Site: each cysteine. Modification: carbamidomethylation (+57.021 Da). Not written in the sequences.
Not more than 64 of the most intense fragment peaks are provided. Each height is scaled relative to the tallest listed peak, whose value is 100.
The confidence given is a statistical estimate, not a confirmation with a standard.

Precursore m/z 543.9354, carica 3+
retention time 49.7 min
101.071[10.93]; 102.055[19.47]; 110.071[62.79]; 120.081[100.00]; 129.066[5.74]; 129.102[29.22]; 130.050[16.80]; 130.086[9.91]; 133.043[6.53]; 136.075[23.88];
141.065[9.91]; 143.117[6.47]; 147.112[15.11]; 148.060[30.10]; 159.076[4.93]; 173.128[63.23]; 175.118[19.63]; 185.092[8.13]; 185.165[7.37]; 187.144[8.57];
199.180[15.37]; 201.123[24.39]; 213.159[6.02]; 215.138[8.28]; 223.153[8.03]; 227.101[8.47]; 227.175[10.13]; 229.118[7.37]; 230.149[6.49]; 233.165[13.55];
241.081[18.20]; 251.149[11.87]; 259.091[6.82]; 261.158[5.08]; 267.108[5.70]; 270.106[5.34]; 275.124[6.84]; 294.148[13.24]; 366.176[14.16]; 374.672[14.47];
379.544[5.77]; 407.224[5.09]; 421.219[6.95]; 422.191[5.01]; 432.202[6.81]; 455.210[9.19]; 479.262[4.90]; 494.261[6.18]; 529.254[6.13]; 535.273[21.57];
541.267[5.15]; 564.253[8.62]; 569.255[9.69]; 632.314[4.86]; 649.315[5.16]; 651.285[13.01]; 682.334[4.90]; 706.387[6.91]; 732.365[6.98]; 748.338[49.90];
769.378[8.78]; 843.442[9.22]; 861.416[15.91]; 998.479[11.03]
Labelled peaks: 175.118 y1, 564.253 y4, 651.285 y5, 748.338 y6, 374.672 y6++, 861.416 y7, 998.479 y8, 201.123 b2, 632.314 b5, 769.378 b6, 173.128 a2, 185.092 PS internal, 223.153 HI-CO internal, 233.165 LF-CO internal, 251.149 HI internal, 261.158 LF internal, 275.124 HH internal, 422.191 FHH internal, 432.202 FFH internal, 535.273 FHHI internal, 101.071 immonium Q, 110.071 immonium H, 120.081 immonium F, 133.043 immonium C(cam)
Leading candidate: SLFFHHIPSTCQR
Posterior probability: 0.99
Modifications: only the fixed ones | Molecular formula: C73H108N22O19S | Calculated mass: 1628.7882 Da | Mass error: -2.3 ppm | From protein: Thiamine transporter 1 (SLC19A2, O60779) | Residues: 214-226 | Protein's organism: Homo sapiens | Observed mass: 1628.784 Da

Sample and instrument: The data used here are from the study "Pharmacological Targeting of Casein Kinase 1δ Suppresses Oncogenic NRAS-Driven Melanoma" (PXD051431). Organism of origin: Homo sapiens. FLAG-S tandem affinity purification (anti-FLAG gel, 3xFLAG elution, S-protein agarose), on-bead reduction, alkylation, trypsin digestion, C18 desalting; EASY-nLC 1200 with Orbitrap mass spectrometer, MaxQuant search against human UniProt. Sample details: material: cells; treatment: bait: FLAG-S-USP46; extract: tandem affinity purification (anti-FLAG then S-protein). Protein cleavage by trypsin. Setup: Q Exactive, HCD.